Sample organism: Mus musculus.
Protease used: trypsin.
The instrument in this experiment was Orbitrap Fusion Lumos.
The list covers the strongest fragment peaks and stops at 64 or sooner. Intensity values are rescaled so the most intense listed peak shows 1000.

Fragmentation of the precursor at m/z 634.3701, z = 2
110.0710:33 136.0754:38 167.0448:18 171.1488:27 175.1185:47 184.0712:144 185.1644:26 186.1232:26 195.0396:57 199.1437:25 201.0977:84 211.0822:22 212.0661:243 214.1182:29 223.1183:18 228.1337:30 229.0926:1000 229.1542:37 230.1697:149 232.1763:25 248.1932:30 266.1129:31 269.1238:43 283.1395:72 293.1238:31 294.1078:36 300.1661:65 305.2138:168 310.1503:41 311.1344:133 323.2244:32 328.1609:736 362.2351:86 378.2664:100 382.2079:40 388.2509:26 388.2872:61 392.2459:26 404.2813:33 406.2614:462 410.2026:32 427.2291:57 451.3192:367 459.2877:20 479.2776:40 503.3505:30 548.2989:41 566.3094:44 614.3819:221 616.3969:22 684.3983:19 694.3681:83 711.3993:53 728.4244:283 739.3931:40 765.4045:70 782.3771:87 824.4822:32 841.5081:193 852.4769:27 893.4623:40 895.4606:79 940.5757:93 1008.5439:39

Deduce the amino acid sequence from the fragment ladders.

The precursor is at m/z 634.3701, its charge is 2+, and its neutral mass is 1266.726 Da.

y ions in order from the C-terminus, measured from water plus a proton (19.018):
y1 451.3192: +432.3014 = K(+304.21)
y2 614.3819: +163.0627 = Y
y3 728.4244: +114.0425 = N
y4 841.5081: +113.0837 = L/I
y5 940.5757: +99.0676 = V
Delta (MH+ - last y): 327.16 = a gap that this step does not resolve

b series, read from the N-terminus, beginning at a proton (1.007):
b2 229.0926: +228.0853 = maybe M + P, or N + N; order not shown
b3 328.1609: +99.0683 = V
b4 427.2291: +99.0682 = V

What the steps support is (228.0853 Da)VVLNYK[+304.2071]; they leave the rest open. I and L are not distinguished.

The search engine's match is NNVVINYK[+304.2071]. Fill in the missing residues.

- NN: calculated 228.086, observed 228.0853
The peptide's calculated mass is 1266.726 Da.

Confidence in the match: confident, 99%
Assignments:
136.0754: Y immonium
171.1488: internal-VV-CO
186.1232: internal-NV-CO
199.1437: internal-VV
201.0977: a2
211.0822: b2-H2O
212.0661: b2-NH3
214.1182: internal-NV
228.1337: internal-IN
229.0926: b2
300.1661: a3
305.2138: cleaved tag
310.1503: b3-H2O
311.1344: b3-NH3
328.1609: b3
410.2026: b4-NH3
427.2291: b4
451.3192: y1
614.3819: y2
711.3993: y3-NH3
728.4244: y3
824.4822: y4-NH3
841.5081: y4
940.5757: y5